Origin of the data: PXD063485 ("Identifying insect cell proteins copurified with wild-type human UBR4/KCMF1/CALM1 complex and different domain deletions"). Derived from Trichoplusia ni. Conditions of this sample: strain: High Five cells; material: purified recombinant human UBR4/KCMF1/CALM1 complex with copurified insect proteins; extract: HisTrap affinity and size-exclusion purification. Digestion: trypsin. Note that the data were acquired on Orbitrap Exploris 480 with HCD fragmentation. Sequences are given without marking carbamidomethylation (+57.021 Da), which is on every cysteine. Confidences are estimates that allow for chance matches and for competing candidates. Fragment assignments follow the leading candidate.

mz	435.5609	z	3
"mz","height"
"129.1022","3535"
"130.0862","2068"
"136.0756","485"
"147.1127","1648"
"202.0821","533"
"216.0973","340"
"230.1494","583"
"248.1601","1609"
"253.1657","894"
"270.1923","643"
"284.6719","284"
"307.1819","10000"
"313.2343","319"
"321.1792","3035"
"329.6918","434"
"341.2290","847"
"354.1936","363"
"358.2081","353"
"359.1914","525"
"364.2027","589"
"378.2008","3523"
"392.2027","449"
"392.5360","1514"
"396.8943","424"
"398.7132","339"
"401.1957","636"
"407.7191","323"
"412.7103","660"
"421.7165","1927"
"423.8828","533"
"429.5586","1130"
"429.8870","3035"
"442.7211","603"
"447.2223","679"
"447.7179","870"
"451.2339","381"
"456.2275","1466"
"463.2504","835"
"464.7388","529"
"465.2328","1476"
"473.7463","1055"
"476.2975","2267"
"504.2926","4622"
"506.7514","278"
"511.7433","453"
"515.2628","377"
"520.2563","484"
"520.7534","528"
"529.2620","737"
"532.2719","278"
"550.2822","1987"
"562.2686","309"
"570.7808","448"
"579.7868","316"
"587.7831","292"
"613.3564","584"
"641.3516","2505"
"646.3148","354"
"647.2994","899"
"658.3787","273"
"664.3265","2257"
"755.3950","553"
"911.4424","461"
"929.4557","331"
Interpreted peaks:
129.10  y1-H2O
130.09  y1-NH3
136.08  imm. Y
147.11  y1
202.08  int(NS)
216.10  int(SQ)
230.15  y2-H2O
248.16  y2
253.17  b2-NH3
270.19  b2
313.23  a3
321.18  b5++
341.23  b3
358.21  y3-H2O
359.19  y3-NH3
378.20  b6++
401.20  y7++
412.71  b7-H2O++
421.72  b7++
429.56  prec-H2O+++
429.89  prec-NH3+++
456.23  b8-H2O++
463.25  y4
465.23  b8++
476.30  a4
504.29  b4
520.26  b9-H2O++
520.75  b9-NH3++
529.26  b9++
532.27  y5-H2O
550.28  y5
570.78  b10-H2O++
579.79  b10++
587.78  y10-NH3++
613.36  a5
641.35  b5
646.31  y6-H2O
647.30  y6-NH3
664.33  y6
755.40  b6
911.44  b8-H2O
929.46  b8
Match: LRAYHNSSQTK - confident
Modifications: none
Monoisotopic mass: 1303.6633 Da
Error: -1.9 ppm
Matched intensity: 71%
Protein match: T-complex protein 1 subunit alpha (LOC113496858, A0A7E5VV65)
Residues: 470-480
Residues the ladder does not order: L1-R2